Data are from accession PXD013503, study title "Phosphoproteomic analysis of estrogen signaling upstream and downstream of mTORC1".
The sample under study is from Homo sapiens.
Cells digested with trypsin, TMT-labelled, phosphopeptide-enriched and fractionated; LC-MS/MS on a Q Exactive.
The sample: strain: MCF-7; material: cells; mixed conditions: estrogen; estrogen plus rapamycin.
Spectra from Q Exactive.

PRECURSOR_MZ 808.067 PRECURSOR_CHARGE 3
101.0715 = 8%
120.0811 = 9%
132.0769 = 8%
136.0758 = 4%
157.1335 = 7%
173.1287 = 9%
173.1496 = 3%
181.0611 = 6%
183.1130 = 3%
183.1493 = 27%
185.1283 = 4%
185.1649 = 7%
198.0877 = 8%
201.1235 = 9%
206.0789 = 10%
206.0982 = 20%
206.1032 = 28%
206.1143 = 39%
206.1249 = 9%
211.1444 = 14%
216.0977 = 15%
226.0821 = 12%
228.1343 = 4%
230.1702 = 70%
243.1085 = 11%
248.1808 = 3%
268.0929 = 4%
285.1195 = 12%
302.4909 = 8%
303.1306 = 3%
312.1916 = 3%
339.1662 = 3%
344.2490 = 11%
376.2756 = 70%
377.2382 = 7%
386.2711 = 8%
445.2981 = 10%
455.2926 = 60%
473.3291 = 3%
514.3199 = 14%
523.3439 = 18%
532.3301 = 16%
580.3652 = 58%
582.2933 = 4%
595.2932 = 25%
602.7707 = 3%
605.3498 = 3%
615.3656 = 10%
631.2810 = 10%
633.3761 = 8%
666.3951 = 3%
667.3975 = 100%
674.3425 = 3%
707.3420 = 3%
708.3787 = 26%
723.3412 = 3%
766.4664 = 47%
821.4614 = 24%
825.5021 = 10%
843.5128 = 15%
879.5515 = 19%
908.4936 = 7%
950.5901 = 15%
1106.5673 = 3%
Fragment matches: y1 = 376.28, y2 = 523.34, y3 = 580.37, y4 = 667.40, y5 = 766.47, y6 = 879.55, y7 = 950.59, b1 = 386.27, b4 = 707.34, b2-H3PO4 = 455.29, b10-H3PO4^2 = 602.77, b11-H3PO4^2 = 631.28, b13-H3PO4^2 = 723.34, int(LA-CO) = 157.13, int(LA) = 185.13, int(ANG) = 243.11, immonium F = 120.08, tag ion = 230.17
Best candidate: [TMT6plex]-RS[Phospho]PGGGS[Phospho]EANGLALVSGFK[TMT6plex]
Certainty: 99%
Monoisotopic mass: 2421.1860 Da; Taxon: Homo sapiens; Observed mass: 2421.179 Da; Stretches of unproven order: S2-G4, G5-L12